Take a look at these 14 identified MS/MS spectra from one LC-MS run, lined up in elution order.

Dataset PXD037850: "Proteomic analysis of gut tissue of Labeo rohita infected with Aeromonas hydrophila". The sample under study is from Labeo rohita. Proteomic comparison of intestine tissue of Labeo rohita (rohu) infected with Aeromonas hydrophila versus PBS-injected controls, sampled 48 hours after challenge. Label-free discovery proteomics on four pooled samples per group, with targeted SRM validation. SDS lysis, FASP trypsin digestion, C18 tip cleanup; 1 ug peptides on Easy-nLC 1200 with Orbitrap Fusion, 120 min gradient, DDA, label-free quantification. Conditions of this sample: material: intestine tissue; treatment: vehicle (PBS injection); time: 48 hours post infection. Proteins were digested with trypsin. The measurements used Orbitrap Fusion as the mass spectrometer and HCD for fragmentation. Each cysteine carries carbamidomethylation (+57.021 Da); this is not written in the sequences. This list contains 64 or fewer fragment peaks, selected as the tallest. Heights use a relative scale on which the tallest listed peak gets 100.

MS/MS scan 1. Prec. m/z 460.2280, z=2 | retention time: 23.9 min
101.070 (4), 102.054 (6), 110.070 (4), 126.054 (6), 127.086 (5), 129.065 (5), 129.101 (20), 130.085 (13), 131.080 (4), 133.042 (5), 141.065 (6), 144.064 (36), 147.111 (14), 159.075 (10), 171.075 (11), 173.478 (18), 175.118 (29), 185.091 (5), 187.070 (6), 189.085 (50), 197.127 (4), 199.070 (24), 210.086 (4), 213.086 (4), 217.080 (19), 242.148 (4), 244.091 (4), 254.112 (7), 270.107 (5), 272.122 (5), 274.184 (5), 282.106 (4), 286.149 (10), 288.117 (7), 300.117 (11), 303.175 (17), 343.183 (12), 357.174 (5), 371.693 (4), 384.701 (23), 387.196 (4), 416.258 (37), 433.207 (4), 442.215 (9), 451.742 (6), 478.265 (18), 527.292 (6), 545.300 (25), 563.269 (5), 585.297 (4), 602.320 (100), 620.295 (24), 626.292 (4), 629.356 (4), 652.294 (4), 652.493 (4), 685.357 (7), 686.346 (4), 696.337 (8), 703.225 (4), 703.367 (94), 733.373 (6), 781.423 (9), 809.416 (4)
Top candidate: DTTGEIQR [90%]
Peak identities: 602.320 y_5, 703.367 y_6, 189.085 a_2, 416.258 y_3, 175.118 y_1, 545.300 y_4, 199.070 b_2-H2O, 217.080 b_2, 303.175 y_2, 343.183 y_6-H2O(2+), 300.117 b_3-H2O, 159.075 internal TG, 286.149 y_2-NH3, 685.357 y_6-H2O, 288.117 internal TGE, 527.292 y_4-H2O, 141.065 internal TG-H2O, 102.054 imm. E, 187.070 internal GE, 270.107 internal TGE-H2O, 131.080 internal TG-CO, 585.297 y_5-NH3, 686.346 y_6-NH3, 242.148 internal IQ, 101.070 imm. Q

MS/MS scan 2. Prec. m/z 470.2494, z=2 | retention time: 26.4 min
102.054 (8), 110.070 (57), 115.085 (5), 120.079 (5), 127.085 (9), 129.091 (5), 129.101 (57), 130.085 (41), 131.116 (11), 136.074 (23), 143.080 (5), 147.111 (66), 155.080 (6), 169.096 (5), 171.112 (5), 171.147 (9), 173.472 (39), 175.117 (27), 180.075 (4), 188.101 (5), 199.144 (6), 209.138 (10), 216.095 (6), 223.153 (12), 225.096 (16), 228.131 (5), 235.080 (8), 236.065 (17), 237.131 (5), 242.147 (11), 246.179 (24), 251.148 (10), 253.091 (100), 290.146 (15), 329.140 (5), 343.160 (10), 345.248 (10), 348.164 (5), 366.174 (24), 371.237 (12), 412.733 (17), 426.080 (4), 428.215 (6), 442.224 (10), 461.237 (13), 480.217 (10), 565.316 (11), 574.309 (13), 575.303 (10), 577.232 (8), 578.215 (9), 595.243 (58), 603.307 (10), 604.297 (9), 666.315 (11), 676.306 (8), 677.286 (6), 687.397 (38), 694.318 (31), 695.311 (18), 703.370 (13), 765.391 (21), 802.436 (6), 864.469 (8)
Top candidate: DHINDVVK [99%]
Peak identities: 253.091 b_2, 147.111 y_1, 595.243 b_5, 129.101 y_1-H2O, 110.070 imm. H, 130.085 y_1-NH3, 687.397 y_6, 246.179 y_2, 366.174 b_3, 412.733 y_7(2+), 225.096 a_2, 461.237 prec-H2O(2+), 574.309 y_5, 223.153 internal HI-CO, 442.224 internal INDV, 251.148 internal HI, 480.217 b_4, 343.160 internal IND, 345.248 y_3, 578.215 b_5-NH3, 171.147 internal VV-CO, 235.080 b_2-H2O, 577.232 b_5-H2O, 676.306 b_6-H2O, 677.286 b_6-NH3, 199.144 internal VV, 329.140 internal NDV, 348.164 b_3-H2O, 228.131 internal IN

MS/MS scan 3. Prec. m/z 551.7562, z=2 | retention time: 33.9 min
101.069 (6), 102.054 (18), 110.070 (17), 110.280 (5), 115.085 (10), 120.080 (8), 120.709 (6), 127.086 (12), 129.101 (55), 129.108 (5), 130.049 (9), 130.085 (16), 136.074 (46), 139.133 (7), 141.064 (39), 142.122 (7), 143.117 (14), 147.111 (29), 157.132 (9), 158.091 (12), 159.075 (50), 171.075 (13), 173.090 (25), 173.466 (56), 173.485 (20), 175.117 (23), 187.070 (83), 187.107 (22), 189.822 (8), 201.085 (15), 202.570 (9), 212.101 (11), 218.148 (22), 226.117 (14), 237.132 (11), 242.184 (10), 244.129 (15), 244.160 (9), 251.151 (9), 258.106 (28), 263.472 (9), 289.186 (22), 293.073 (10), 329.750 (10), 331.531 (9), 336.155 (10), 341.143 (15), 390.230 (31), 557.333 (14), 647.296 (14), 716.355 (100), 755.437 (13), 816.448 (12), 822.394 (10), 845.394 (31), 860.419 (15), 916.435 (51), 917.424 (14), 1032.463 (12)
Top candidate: ADAEYYTAAK [99%]
Peak identities: 716.355 y_6, 187.070 b_2, 129.101 y_1-H2O, 916.435 y_8, 159.075 a_2, 136.074 imm. Y, 845.394 y_7, 390.230 y_4, 147.111 y_1, 258.106 b_3, 173.090 internal TA, 218.148 y_2, 289.186 y_3, 102.054 imm. E, 130.085 y_1-NH3, 201.085 internal AE, 244.129 internal TAA, 226.117 internal TAA-H2O, 336.155 internal YTA

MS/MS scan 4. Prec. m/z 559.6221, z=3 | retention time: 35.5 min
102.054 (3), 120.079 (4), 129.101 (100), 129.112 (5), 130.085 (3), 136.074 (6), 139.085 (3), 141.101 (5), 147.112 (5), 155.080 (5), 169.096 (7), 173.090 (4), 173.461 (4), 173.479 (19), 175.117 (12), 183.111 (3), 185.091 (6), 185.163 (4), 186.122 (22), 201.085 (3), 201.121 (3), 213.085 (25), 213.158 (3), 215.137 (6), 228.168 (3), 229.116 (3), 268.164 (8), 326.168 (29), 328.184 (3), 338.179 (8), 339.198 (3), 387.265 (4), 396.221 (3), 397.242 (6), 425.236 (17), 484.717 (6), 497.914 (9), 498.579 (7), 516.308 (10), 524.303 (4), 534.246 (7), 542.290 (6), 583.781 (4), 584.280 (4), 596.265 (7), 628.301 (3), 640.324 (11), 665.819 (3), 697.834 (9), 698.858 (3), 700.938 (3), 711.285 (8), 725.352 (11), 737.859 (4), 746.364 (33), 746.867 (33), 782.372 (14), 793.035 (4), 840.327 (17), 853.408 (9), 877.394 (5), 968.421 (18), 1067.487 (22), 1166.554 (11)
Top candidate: GKPDIVVKEDEEYR [99%]
Peak identities: 746.867 y_12(2+) isotope, 746.364 y_12(2+), 326.168 internal PDI, 1067.487 y_8, 186.122 b_2, 968.421 y_7, 425.236 internal PDIV, 840.327 y_6, 175.117 y_1, 1166.554 y_9, 640.324 y_10(2+), 697.834 y_11(2+), 497.914 y_12(3+), 711.285 y_5, 338.179 y_2, 596.265 y_4, 169.096 b_2-NH3, 534.246 y_8(2+), 484.717 y_7(2+), 136.074 imm. Y, 129.112 imm. R, 524.303 internal PDIVV, 584.280 y_9(2+) isotope, 583.781 y_9(2+), 102.054 imm. E, 328.184 internal DIV

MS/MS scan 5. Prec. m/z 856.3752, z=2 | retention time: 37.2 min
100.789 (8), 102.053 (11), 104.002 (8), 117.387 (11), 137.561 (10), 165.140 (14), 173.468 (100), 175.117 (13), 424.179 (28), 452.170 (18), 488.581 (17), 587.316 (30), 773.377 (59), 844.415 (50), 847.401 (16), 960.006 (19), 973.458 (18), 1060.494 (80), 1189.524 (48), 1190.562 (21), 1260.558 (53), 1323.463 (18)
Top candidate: SSGGYAESEAGEGGAINR [90%]
Peak identities: 1060.494 y_11, 773.377 y_8, 1260.558 y_13, 844.415 y_9, 1189.524 y_12, 587.316 y_6, 424.179 a_5, 973.458 y_10, 452.170 b_5, 175.117 y_1, 102.053 imm. E

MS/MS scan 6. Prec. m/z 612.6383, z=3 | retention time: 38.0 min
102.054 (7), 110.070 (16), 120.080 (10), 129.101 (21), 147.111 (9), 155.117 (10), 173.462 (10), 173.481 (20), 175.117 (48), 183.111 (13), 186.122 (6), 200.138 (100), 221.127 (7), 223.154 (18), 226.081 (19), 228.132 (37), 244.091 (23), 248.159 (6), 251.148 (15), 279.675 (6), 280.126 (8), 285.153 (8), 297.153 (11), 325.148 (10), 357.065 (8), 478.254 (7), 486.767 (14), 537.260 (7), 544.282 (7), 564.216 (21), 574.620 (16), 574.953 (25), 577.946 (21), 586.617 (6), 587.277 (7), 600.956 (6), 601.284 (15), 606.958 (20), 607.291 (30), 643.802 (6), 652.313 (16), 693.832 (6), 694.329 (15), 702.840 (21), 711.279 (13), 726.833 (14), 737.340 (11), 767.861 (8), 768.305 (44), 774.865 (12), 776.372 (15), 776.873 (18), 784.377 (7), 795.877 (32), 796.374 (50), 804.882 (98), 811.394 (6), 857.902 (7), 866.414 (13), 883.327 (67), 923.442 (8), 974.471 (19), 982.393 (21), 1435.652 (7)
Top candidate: NLGFTSEDREENIRR [99%]
Peak identities: 200.138 a_2, 804.882 y_13(2+), 796.374 y_13-NH3(2+), 175.117 y_1, 228.132 b_2, 795.877 y_13-H2O(2+), 607.291 prec-NH3(3+) isotope, 574.953 y_14(3+) isotope, 244.091 internal EN, 702.840 y_11(2+), 606.958 prec-NH3(3+), 226.081 internal EN-H2O, 776.873 y_12(2+) isotope, 574.620 y_14(3+), 652.313 y_10(2+), 776.372 y_12(2+), 694.329 y_11-NH3(2+), 486.767 y_7(2+), 120.080 imm. F, 285.153 b_3, 767.861 y_12-NH3(2+), 102.054 imm. E, 544.282 y_8(2+), 478.254 y_7-NH3(2+), 643.802 y_10-NH3(2+), 693.832 y_11-H2O(2+), 279.675 y_4(2+)

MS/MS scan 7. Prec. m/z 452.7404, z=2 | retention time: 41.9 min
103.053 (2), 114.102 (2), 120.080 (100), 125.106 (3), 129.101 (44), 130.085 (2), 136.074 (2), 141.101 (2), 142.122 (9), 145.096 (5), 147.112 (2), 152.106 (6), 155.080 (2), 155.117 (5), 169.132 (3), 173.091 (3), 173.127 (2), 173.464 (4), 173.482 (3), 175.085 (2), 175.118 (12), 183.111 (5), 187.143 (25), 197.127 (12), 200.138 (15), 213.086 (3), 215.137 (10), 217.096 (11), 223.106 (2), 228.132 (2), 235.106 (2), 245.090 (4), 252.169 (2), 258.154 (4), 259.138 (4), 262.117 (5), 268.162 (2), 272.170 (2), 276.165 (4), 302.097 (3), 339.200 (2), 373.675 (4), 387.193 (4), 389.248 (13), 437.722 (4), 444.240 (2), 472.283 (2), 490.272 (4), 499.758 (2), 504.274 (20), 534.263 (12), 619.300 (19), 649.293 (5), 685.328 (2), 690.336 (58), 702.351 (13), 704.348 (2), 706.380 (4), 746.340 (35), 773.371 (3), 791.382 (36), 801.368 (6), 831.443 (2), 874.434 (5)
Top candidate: LTADDLTR [99%]
Peak identities: 690.336 y_6, 791.382 y_7, 187.143 a_2, 504.274 y_4, 619.300 y_5, 389.248 y_3, 175.118 y_1, 197.127 b_2-H2O, 215.137 b_2, 387.193 y_7-H2O(2+), 276.165 y_2, 258.154 y_2-H2O, 259.138 y_2-NH3, 302.097 internal ADD, 773.371 y_7-H2O, 268.162 b_3-H2O

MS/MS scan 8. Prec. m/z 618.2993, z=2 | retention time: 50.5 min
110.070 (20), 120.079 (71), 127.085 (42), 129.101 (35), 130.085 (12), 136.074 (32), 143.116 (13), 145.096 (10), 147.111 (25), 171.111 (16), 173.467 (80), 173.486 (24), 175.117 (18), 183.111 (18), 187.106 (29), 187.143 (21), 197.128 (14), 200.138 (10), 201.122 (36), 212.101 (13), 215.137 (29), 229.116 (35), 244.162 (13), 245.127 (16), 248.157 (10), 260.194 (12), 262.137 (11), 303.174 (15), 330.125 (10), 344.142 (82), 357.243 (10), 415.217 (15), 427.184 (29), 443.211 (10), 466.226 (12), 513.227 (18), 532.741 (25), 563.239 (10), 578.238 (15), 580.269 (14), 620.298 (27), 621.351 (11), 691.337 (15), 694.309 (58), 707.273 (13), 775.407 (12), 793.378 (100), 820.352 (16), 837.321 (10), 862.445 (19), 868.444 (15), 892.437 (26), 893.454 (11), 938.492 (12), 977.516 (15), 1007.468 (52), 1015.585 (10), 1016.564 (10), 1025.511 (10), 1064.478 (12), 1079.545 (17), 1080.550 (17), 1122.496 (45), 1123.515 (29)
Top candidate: LDDVVNNGFDK [99%]
Peak identities: 793.378 y_7, 344.142 b_3, 120.079 imm. F, 694.309 y_6, 1007.468 y_9, 1122.496 y_10, 201.122 a_2, 229.116 b_2, 129.101 y_1-H2O, 892.437 y_8, 147.111 y_1, 415.217 a_4, 580.269 y_5, 130.085 y_1-NH3, 466.226 y_4, 262.137 y_2, 563.239 y_5-NH3, 443.211 b_4, 330.125 internal DDV

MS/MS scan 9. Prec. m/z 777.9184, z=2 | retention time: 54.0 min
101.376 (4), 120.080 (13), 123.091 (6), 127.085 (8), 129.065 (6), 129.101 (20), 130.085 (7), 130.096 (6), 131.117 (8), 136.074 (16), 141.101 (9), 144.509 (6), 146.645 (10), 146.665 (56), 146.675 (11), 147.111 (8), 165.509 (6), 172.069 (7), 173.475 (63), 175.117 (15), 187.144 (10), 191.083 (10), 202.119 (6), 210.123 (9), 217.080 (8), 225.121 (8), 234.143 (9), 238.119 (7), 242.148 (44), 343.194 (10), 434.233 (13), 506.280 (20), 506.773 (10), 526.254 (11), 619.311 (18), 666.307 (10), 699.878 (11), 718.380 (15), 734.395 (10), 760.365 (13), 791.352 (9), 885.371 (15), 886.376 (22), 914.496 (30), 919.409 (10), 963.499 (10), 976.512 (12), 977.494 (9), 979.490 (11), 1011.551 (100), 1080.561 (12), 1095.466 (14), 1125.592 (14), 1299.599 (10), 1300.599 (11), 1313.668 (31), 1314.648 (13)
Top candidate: IQTSNPPVVGQTWK [99%]
Peak identities: 1011.551 y_9, 242.148 b_2, 1313.668 y_12, 914.496 y_8, 129.101 y_1-H2O, 506.280 y_9(2+), 619.311 y_5, 718.380 y_6, 1125.592 y_10, 434.233 y_3, 526.254 b_5-H2O, 343.194 b_3, 147.111 y_1, 225.121 b_2-NH3, 130.085 y_1-NH3

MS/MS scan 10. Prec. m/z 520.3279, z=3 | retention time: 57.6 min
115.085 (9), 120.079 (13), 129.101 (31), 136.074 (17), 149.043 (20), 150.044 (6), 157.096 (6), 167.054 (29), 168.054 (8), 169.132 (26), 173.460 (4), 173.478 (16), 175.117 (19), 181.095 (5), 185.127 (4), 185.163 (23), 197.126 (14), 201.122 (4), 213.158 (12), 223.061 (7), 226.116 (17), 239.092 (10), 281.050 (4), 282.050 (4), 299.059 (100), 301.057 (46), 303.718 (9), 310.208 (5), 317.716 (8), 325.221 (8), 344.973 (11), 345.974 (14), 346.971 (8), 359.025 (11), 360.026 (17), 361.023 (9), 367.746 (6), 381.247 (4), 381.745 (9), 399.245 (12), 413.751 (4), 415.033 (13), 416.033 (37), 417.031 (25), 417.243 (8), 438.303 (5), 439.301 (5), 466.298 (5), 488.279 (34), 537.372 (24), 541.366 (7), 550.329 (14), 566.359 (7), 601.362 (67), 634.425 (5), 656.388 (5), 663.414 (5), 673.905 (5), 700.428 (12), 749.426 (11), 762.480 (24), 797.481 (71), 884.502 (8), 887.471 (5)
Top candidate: VLKPVPQPVIAIER [99%]
Peak identities: 797.481 y_7, 601.362 y_5, 488.279 y_4, 762.480 b_7, 537.372 b_5, 185.163 a_2, 175.117 y_1, 213.158 b_2, 399.245 y_7(2+), 700.428 y_6, 381.745 b_7(2+), 317.716 b_6(2+), 417.243 y_3, 325.221 internal KPV, 438.303 b_4, 310.208 internal PVI, 634.425 b_6, 673.905 y_12(2+), 381.247 internal PVIA

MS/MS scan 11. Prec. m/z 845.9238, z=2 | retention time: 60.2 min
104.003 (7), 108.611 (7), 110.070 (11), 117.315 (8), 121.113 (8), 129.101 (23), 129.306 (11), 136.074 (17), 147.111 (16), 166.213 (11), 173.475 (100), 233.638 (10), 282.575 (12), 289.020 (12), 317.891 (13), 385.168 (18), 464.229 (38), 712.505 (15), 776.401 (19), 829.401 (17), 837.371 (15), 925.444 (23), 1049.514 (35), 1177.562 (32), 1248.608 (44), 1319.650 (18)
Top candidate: VGTNAAQCIQAITSEK [90%]
Peak identities: 1248.608 y_11, 464.229 y_4, 1049.514 y_9, 1177.562 y_10, 129.101 a_2, 776.401 y_7, 1319.650 y_12, 147.111 y_1

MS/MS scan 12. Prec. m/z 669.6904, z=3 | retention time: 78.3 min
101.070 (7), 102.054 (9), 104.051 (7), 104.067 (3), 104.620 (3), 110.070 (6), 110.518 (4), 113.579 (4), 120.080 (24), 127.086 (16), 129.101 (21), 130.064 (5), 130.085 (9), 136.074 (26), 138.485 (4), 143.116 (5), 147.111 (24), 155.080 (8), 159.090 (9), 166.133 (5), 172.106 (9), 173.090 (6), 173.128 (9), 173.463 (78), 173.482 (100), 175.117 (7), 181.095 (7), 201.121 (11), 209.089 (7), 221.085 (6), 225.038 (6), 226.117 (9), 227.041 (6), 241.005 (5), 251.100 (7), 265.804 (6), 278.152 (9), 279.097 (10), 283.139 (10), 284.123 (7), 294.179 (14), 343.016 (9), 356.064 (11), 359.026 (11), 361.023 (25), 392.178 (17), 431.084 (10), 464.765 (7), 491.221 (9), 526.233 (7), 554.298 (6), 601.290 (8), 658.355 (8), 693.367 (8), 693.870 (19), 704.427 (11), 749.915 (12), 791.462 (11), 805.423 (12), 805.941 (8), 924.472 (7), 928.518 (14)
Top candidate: EPGPQLATADVHSPLSLFK [90%]
Peak identities: 147.111 y_1, 120.080 imm. F, 129.101 y_1-H2O, 928.518 y_8, 294.179 y_2, 749.915 y_14(2+), 805.423 y_15-NH3(2+), 791.462 y_7, 704.427 y_6, 283.139 internal GPQ, 102.054 a_1, 130.085 y_1-NH3, 491.221 b_5-H2O, 464.765 y_8(2+), 101.070 imm. Q, 209.089 b_2-H2O, 284.123 b_3, 110.070 imm. H

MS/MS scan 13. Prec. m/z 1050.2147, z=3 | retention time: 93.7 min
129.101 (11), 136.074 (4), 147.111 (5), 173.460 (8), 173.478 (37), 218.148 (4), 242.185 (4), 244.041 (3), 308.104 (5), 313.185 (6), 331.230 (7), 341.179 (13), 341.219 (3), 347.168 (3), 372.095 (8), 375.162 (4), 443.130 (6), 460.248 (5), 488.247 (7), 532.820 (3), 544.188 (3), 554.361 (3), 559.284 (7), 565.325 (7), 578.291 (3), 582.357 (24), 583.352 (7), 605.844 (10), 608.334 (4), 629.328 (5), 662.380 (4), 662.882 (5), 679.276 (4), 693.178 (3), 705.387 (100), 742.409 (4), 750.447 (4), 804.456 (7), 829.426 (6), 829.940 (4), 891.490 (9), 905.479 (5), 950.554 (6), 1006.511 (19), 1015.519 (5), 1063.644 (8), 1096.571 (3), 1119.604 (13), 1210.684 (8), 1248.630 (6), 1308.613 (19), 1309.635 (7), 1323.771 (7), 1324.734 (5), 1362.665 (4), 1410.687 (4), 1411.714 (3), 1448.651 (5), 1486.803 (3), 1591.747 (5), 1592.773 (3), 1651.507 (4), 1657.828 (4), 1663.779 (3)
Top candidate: KLPSGVPASLLM[Oxidation]LYADNNEIDSVPGGYLAK [99%]
Peak identities: 705.387 y_7, 582.357 b_6, 1006.511 y_10, 341.179 internal PSGV, 1119.604 y_11, 129.101 y_1-H2O, 605.844 b_12(2+), 891.490 y_9, 1210.684 b_12, 1063.644 b_11, 1323.771 b_13, 488.247 internal PGGYL, 804.456 y_8, 559.284 internal PGGYLA, 565.325 b_6-NH3, 331.230 y_3, 1248.630 y_12, 950.554 b_10, 629.328 internal PASLLM[Oxidation], 1591.747 y_15, 147.111 y_1, 662.882 b_13(2+) isotope, 1015.519 b_19(2+), 136.074 imm. Y, 218.148 y_2, 1362.665 y_13, 750.447 b_8, 608.334 y_6, 242.185 b_2, 375.162 internal PGGY, 662.380 b_13(2+), 554.361 a_6, 1486.803 b_14

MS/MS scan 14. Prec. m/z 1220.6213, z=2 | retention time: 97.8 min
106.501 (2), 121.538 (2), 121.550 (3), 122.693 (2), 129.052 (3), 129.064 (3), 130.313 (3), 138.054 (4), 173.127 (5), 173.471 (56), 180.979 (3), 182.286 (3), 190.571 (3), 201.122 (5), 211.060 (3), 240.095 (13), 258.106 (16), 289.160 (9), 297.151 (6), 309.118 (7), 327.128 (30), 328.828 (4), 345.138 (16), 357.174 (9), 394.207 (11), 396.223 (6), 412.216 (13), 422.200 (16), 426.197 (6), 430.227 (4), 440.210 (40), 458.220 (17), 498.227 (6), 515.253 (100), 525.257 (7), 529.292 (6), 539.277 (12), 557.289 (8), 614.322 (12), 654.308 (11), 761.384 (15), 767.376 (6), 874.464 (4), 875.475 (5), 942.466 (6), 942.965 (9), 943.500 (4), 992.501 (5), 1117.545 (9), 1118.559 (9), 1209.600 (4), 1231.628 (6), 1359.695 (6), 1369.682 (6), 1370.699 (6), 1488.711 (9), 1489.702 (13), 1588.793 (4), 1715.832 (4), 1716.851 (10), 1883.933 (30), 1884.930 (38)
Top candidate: EQSIVPAGAVEEINELFVPENR [99%]
Peak identities: 515.253 y_4, 440.210 b_4-H2O, 1884.930 y_17 isotope, 327.128 b_3-H2O, 1883.933 y_17, 458.220 b_4, 345.138 b_3, 258.106 b_2, 761.384 y_6, 240.095 b_2-H2O, 539.277 b_5-H2O, 614.322 y_5, 942.965 y_17(2+) isotope, 1488.711 y_12, 289.160 y_2, 357.174 internal EIN, 1117.545 y_9, 557.289 b_5, 396.223 internal PAGAV, 529.292 a_5, 1359.695 y_11, 297.151 internal PAGA, 498.227 y_4-NH3, 942.466 y_17(2+), 201.122 internal SI, 173.127 internal SI-CO, 874.464 y_7, 1715.832 y_15, 430.227 a_4, 129.064 internal AG